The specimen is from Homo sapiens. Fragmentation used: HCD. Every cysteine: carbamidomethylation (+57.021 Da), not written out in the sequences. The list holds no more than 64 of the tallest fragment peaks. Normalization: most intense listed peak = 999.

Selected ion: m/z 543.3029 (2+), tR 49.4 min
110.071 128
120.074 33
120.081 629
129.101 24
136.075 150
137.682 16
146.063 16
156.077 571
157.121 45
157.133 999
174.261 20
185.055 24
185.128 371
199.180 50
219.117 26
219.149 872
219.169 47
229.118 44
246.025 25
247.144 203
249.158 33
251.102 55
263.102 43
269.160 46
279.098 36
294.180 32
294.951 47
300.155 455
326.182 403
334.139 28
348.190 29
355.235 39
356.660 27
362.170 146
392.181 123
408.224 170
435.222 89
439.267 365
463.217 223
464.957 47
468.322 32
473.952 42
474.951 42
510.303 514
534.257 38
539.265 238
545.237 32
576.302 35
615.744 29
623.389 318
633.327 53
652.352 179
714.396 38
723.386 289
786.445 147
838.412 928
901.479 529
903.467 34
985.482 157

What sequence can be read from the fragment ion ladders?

Taking the precursor at m/z 543.3029 with its charge of 2+, we get a neutral mass of 1084.591 Da.

For the y series, read from the C-terminus and start from water plus a proton (19.018):
y1 156.077: +137.059 = H
y2 269.160: +113.083 = L/I
y3 326.182: +57.022 = G
y4 439.267: +113.085 = L/I
y5 510.303: +71.036 = A
y6 623.389: +113.086 = L/I
y7 786.445: +163.056 = Y
y8 901.479: +115.034 = D
From the last y ion to the whole peptide (MH+): 184.12 = tentatively A + L/I, order unknown

b series, N-terminal residue first, counted from a proton (1.007):
b2 185.128: +184.121 = tentatively A + L/I, order unknown
b3 300.155: +115.027 = D
b4 463.217: +163.062 = Y
b5 576.302: +113.085 = L/I

Putting the steps together: {184.121}DYLALGLH. This is not a full sequence. L stands for leucine or isoleucine, which have the same mass.

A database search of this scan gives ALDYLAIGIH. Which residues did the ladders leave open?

AL accounts for the 184.121 gap (calc. 184.121).
Total: 1084.592 Da calculated, 1084.591 Da from the precursor.

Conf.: confident, 99%
Identified fragments: {"110.07": "H immonium", "136.08": "Y immonium", "156.08": "y1", "157.13": "a2", "185.13": "b2", "229.12": "LD internal", "251.10": "DY-CO internal", "269.16": "y2", "279.10": "DY internal", "300.16": "b3", "326.18": "y3", "348.19": "YLA internal", "355.24": "LAIG internal", "392.18": "LDY internal", "435.22": "a4", "439.27": "y4", "463.22": "b4", "510.30": "y5", "576.30": "b5", "623.39": "y6", "786.45": "y7", "901.48": "y8"}